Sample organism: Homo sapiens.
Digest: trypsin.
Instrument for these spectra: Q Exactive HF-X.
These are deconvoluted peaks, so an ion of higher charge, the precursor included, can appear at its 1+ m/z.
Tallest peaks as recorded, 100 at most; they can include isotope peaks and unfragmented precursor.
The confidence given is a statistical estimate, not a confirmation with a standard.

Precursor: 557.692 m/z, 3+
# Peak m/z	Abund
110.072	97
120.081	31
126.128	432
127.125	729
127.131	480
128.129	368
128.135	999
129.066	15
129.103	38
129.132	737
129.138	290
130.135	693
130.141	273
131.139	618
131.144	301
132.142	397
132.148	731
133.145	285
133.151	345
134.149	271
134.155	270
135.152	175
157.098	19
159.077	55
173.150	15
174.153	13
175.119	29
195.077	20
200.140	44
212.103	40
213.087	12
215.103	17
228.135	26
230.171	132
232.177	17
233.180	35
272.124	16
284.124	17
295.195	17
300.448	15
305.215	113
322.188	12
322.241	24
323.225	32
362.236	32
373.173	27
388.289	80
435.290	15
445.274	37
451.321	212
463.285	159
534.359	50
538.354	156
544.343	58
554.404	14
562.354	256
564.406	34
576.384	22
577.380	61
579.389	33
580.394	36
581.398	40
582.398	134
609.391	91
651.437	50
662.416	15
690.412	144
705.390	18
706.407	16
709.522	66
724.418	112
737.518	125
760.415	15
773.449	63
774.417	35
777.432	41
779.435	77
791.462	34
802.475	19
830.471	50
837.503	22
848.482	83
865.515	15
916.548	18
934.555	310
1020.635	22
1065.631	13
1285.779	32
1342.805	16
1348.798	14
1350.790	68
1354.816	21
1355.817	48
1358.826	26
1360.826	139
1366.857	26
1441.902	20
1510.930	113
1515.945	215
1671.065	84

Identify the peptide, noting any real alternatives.
(tmtpro)-K(tmtpro)PGESLK(tmtpro)
Confidence: 0.99
Could also be: -

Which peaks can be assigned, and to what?
451.32 y1 +K(tmtpro), 564.41 y2 +L, 651.44 y3 +S, 837.50 y5 +GE, 934.56 y6 +P, 737.52 b1 +(tmtpro)-K(tmtpro), 1020.64 b4 +PGE, 916.55 y6-H2O, 709.52 a1, 1671.07 p, 305.22 cleaved tag, 126.13 reporter ion, 127.13 reporter ion, 127.13 reporter ion, 128.13 reporter ion, 128.14 reporter ion, 129.13 reporter ion, 129.14 reporter ion, 130.14 reporter ion, 130.14 reporter ion, 131.14 reporter ion, 131.14 reporter ion, 132.14 reporter ion, 132.15 reporter ion, 133.15 reporter ion, 133.15 reporter ion, 134.15 reporter ion, 134.16 reporter ion, 135.15 reporter ion

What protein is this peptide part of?
Immunoglobulin heavy variable 5-51 (IGHV5-51, A0A0C4DH38), residues 32 to 38.

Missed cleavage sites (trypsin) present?
There are none.

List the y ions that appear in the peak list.
y1, y2, y3, y5 and y6.

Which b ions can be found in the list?
b1 and b4.